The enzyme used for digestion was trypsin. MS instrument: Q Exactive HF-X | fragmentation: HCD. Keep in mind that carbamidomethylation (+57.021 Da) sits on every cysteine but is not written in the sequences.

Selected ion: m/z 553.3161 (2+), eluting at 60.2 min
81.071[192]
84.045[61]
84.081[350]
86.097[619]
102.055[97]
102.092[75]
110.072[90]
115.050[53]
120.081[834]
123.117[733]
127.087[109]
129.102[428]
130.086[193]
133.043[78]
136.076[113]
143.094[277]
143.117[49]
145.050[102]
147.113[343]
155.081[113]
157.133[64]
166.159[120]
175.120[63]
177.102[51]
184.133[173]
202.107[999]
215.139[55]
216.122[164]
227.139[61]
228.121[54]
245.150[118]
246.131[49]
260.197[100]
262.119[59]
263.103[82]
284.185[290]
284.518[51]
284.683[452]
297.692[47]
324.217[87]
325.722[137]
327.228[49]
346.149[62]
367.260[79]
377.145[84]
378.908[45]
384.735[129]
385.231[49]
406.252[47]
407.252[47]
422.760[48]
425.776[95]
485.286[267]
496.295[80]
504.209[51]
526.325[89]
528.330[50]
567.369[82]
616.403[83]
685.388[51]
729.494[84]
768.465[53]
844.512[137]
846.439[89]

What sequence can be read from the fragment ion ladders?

Converting the precursor at m/z 553.3161 (2+) to neutral mass gives 1104.618 Da.

y fragments, read from the C-terminus, starting with one water and one proton (19.018):
y1 147.113: +128.095 = K
y2 260.197: +113.084 = L/I
y ion 616.403: +356.206 = an unread stretch
y ion 729.494: +113.091 = L/I
y ion 844.512: +115.018 = D
The last y ion falls 261.11 short of MH+, which corresponds to perhaps F + N (order unknown)

For the b series, read from the N-terminus and start from a proton (1.007):
b ion 115.050: +114.043 = maybe N, or G + G
b ion 262.119: +147.069 = F
b ion 377.145: +115.026 = D
b ion 846.439: +469.294 = an unread stretch
What is left from the last b ion to MH+ less water: 241.18 = perhaps K + L/I (order unknown)

Together the steps give [114.043]FDL[356.206]LK, with each open stretch written as its mass. Each L may be isoleucine.

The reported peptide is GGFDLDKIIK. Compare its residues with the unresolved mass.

GG accounts for the 114.043 gap (calc. 114.043).
DKI accounts for the 356.206 gap (calc. 356.206).
Peptide mass: 1104.618 Da (calculated).

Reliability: 99%
Peak annotations:
ion	m/z
y1+ +K	147.11
y2+ +I	260.20
y5+ +DKI	616.40
y6+ +L	729.49
y7+ +D	844.51
y7++	422.76
y8++ +F	496.30
b2+ +GG	115.05
b3+ +F	262.12
b4+ +D	377.15
b8+	846.44
y1-H2O+	129.10
y1-NH3+	130.09
K-NH3 immonium	84.08
L/I immonium	86.10
F immonium	120.08